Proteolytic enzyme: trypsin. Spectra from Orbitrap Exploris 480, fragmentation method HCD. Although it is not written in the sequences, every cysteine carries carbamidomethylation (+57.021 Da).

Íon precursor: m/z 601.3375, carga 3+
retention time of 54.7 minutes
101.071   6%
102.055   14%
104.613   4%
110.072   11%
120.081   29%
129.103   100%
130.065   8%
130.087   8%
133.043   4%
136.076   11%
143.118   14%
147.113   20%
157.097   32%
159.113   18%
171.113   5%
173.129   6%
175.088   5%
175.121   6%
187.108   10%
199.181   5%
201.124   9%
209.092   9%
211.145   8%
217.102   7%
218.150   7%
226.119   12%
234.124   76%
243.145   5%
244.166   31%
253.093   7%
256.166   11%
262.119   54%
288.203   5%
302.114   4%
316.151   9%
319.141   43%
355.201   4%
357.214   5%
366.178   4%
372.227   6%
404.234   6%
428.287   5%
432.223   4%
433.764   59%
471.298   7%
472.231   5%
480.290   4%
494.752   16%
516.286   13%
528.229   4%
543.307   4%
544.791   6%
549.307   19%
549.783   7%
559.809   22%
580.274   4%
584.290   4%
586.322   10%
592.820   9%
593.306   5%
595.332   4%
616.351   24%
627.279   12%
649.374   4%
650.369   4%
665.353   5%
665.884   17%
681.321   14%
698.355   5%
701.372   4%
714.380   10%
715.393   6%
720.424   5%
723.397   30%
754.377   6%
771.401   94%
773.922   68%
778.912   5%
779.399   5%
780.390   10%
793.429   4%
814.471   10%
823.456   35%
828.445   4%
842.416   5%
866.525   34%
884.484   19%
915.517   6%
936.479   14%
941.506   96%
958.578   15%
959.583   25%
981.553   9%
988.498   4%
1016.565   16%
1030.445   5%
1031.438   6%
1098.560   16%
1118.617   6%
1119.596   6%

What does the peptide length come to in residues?
18 amino acid residues.

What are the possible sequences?
GVVTDVIHDPGRGAPLAK
Confidence: 99%

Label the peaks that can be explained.
110.072,immonium H
129.103,a_2
130.087,y_1-17
147.113,y_1
157.097,b_2
201.124,y_2-17
218.150,y_2
226.119,internal-GAP
256.166,b_3
316.151,internal-VTD
357.214,b_4
366.178,internal-IHD
428.287,y_4
433.764,y_9^2
516.286,y_15^3
549.307,y_16^3
559.809,y_11^2
595.332,parent-18^3
616.351,y_12^2
665.884,y_13^2
723.397,y_14^2
773.922,y_15^2
823.456,y_16^2
828.445,b_17^2
866.525,y_9
936.479,b_9
981.553,y_10
1118.617,y_11